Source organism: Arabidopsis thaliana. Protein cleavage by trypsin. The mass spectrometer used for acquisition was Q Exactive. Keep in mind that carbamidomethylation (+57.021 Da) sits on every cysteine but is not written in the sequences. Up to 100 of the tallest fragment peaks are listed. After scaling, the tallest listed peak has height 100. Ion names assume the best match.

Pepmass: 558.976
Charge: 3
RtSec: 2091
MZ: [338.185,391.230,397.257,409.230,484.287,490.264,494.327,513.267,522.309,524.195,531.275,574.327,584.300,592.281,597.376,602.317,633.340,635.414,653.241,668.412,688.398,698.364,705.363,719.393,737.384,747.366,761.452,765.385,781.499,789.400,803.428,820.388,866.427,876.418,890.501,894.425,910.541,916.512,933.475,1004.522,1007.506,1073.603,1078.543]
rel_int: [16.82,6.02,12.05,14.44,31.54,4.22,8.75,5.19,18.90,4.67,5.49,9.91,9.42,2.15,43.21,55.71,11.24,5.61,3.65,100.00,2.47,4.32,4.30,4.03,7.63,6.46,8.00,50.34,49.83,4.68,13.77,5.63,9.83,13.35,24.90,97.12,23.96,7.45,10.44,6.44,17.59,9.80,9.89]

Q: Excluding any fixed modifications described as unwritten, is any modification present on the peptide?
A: No, none to report.

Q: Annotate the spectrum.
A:
- y3, 397.257
- y4, 484.287
- y5, 597.376
- y6, 668.412
- y7, 781.499
- y8, 910.541
- y9, 1073.603
- b5, 531.275
- b6, 602.317
- b7, 765.385
- b8, 894.425
- b9, 1007.506
- b10, 1078.543
- b5-H2O, 513.267
- b6-H2O, 584.300
- b7-H2O, 747.366
- b8-H2O, 876.418
- a7, 737.384
- a8, 866.427
- internal-LSH, 338.185

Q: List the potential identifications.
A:
1. KLSDSAYEIALSHIK (near certain, 99%)

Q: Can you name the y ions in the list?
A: y3, y4, y5, y6, y7, y8 and y9.

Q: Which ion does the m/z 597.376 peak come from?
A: The ion at m/z 597.376 is y5, corresponding to the last 5 residues (LSHIK), charge 1+.